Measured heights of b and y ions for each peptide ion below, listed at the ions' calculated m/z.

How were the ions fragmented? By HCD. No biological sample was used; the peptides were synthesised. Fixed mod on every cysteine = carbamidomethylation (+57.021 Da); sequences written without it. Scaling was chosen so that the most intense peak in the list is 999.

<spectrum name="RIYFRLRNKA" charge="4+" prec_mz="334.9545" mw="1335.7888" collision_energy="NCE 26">
<mzs>218.150 270.192 335.875 368.716 373.889 379.243 416.588 425.258 433.256 452.777 503.309 534.309 560.330 580.324 590.851 601.378</mzs>
<intensities>69 758 207 103 999 34 620 69 172 207 69 276 69 34 138 34</intensities>
<ann>"y2" "b2" "b7+++" "b5++" "b8+++" "y6++" "b9+++" "b6++" "b3" "y7++" "b7++" "y8++" "b8++" "b4" "y9++" "y5"</ann>
</spectrum>

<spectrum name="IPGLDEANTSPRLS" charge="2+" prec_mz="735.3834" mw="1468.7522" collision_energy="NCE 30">
<mzs>211.144 268.166 381.250 472.288 496.277 559.320 625.319 626.320 660.367 678.841 696.356 774.410 845.448 974.490 1089.517 1202.601 1259.623 1356.675</mzs>
<intensities>60 130 20 90 30 90 10 60 100 999 20 110 140 100 160 40 160 50</intensities>
<ann>"b2" "b3" "b4" "y4" "b5" "y5" "b6" "b12++" "y6" "y13++" "b7" "y7" "y8" "y9" "y10" "y11" "y12" "y13"</ann>
</spectrum>

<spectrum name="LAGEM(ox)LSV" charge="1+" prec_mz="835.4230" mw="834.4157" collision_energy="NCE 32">
<mzs>185.128 205.118 242.150 318.202 371.193 465.238 518.228 631.312 651.302 718.344 722.339</mzs>
<intensities>170 110 190 50 509 220 999 240 50 110 40</intensities>
<ann>"b2" "y2" "b3" "y3" "b4" "y4" "b5" "b6" "y6" "b7" "y7"</ann>
</spectrum>

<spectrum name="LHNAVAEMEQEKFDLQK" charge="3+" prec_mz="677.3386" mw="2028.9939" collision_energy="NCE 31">
<mzs>147.113 251.150 275.171 365.193 388.255 389.727 436.230 454.248 503.282 518.277 535.299 582.798 606.336 648.319 650.351 690.832 712.840 735.378 748.359 778.446 797.893 821.880 833.411 866.419 878.422 890.433 907.488 958.962 995.461 1035.547 1123.520 1164.589 1252.563 1295.630 1424.673 1495.710</mzs>
<intensities>236 999 56 180 157 34 123 11 56 45 112 22 112 123 146 22 67 135 236 112 191 157 247 67 45 730 112 22 45 67 34 90 56 56 56 90</intensities>
<ann>"y1" "b2" "y2" "b3" "y3" "y6++" "b4" "y7++" "y4" "y8++" "b5" "y9++" "b6" "y10++" "y5" "b12++" "y11++" "b7" "y12++" "y6" "y13++" "b14++" "y14++" "b8" "b15++" "y15++" "y7" "y16++" "b9" "y8" "b10" "y9" "b11" "y10" "y11" "y12"</ann>
</spectrum>

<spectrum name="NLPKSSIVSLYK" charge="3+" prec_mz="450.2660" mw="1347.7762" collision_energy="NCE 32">
<mzs>147.113 228.134 255.650 305.184 310.176 325.187 423.260 510.292 512.805 540.314 561.332 609.361 617.874 627.346 722.445 740.430 809.477 896.509 1024.604</mzs>
<intensities>360 220 10 30 749 40 200 999 160 20 350 639 10 160 120 70 120 599 110</intensities>
<ann>"y1" "b2" "y4++" "y5++" "y2" "b3" "y3" "y4" "y9++" "b5" "y10++" "y5" "y11++" "b6" "y6" "b7" "y7" "y8" "y9"</ann>
</spectrum>

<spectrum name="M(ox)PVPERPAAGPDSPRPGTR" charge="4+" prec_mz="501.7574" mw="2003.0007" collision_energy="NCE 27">
<mzs>245.095 344.164 385.717 478.924 554.289 587.311 617.798 619.662 639.831</mzs>
<intensities>70 130 200 10 999 200 40 300 40</intensities>
<ann>"b2" "b3" "y7++" "y14+++" "y16+++" "y17+++" "b12++" "y18+++" "y13++"</ann>
</spectrum>

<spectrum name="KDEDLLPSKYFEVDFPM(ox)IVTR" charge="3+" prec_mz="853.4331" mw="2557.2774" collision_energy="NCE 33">
<mzs>175.119 244.129 276.167 366.707 373.172 375.235 440.241 488.199 488.319 595.309 601.283 635.354 668.843 714.367 732.407 782.898 811.420 830.924 840.412 874.440 879.476 898.452 913.946 922.966 979.508 994.503 1026.547 1093.571 1222.614 1369.682 1532.745</mzs>
<intensities>260 220 100 390 130 120 60 270 90 190 330 80 90 999 729 60 60 60 150 40 410 110 60 250 90 470 80 230 150 80 20</intensities>
<ann>"y1" "b2" "y2" "y6++" "b3" "y3" "y7++" "b4" "y4" "b10++" "b5" "y5" "b11++" "b6" "y6" "b13++" "b7" "y13++" "b14++" "y14++" "y7" "b8" "b15++" "y15++" "y16++" "y8" "b9" "y9" "y10" "y11" "y12"</ann>
</spectrum>

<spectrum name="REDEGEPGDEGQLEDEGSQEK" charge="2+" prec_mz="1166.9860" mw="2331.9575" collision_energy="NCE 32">
<mzs>147.113 276.155 286.151 401.178 404.214 491.246 530.221 548.267 587.242 677.310 716.285 792.337 809.347 813.337 870.359 921.380 921.867 985.386 1034.464 1093.933 1114.428 1171.450 1219.544 1299.508 1348.586 1412.592 1541.635 1617.688 1656.662 1785.705 1842.726 1929.758 1932.794</mzs>
<intensities>60 130 80 470 90 100 210 310 60 360 999 240 30 60 70 210 40 629 140 60 210 70 140 190 230 120 230 280 250 140 70 40 70</intensities>
<ann>"y1" "y2" "b2" "b3" "y3" "y4" "b4" "y5" "b5" "y6" "b6" "y7" "y15++" "b7" "b8" "y8" "b17++" "b9" "y9" "b20++" "b10" "b11" "y11" "b12" "y12" "b13" "b14" "y15" "b15" "b16" "b17" "b18" "y18"</ann>
</spectrum>

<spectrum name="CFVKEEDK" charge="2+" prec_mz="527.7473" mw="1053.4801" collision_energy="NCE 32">
<mzs>147.113 262.140 308.106 391.182 407.175 447.732 520.225 648.320 664.312 747.388 793.355 894.457 908.382</mzs>
<intensities>999 410 390 80 170 160 190 519 200 509 180 170 160</intensities>
<ann>"y1" "y2" "b2" "y3" "b3" "y7++" "y4" "y5" "b5" "y6" "b6" "y7" "b7"</ann>
</spectrum>